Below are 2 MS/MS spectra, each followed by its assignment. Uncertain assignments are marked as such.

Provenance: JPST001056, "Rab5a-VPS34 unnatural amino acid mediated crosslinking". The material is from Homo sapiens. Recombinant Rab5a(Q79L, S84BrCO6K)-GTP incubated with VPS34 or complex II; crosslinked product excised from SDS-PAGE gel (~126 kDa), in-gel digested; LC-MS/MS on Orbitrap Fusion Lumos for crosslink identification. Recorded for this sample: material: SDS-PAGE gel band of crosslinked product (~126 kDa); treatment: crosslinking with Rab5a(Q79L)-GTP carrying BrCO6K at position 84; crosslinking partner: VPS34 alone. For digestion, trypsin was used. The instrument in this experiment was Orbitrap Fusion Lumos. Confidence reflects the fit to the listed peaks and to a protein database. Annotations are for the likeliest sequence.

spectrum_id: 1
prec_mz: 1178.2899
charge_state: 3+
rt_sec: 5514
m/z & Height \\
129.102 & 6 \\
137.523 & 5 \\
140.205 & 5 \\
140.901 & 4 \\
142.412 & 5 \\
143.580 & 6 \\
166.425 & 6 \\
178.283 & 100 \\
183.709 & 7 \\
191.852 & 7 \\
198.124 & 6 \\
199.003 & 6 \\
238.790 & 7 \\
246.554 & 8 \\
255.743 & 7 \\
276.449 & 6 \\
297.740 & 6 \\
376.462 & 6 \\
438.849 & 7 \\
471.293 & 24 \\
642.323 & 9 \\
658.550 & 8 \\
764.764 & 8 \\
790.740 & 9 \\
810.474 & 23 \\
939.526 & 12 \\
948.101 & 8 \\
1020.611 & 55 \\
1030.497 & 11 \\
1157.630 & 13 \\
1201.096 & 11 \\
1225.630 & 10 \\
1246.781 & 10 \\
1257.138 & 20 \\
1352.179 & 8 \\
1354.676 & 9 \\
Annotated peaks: 471.293 y4; 810.474 y7; 1020.611 y9; 1246.781 y11; 642.323 b5; 939.526 b8; 1225.630 b11; 1354.676 b12; 1257.138 b22++; 129.102 y1-H2O
Candidates:
* N(+0.98)ERLQALLGDNEKM(+15.99)NLSDVELIPLPLEPQVK (confidence 70%)
* NERLQ(+0.98)ALLGDNEKM(+15.99)NLSDVELIPLPLEPQVK (confidence 15%)
Too few site-determining ions to place the modification firmly.
Organism: Homo sapiens

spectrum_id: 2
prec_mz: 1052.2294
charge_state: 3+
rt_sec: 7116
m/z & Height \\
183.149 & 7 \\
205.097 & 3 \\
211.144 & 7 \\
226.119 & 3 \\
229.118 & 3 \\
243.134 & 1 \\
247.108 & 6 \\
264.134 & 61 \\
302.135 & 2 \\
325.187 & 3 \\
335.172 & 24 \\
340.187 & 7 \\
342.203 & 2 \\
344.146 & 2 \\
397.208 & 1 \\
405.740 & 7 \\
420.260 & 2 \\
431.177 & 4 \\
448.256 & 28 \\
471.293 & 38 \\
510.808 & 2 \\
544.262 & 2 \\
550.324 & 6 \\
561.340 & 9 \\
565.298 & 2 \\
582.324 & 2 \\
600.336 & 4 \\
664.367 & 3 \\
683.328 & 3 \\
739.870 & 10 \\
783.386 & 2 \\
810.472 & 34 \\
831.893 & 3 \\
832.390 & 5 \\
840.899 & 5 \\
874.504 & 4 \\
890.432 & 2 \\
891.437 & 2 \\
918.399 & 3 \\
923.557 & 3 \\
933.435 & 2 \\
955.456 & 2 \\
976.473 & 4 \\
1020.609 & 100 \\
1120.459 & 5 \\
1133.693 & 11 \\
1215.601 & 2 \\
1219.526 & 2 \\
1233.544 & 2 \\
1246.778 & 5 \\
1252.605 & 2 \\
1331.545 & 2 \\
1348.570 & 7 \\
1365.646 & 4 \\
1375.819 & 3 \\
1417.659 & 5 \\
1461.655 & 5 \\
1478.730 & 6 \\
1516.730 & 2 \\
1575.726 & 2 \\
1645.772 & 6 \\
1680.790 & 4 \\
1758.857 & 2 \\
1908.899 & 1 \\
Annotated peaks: no ion series assigned
Candidates: unknown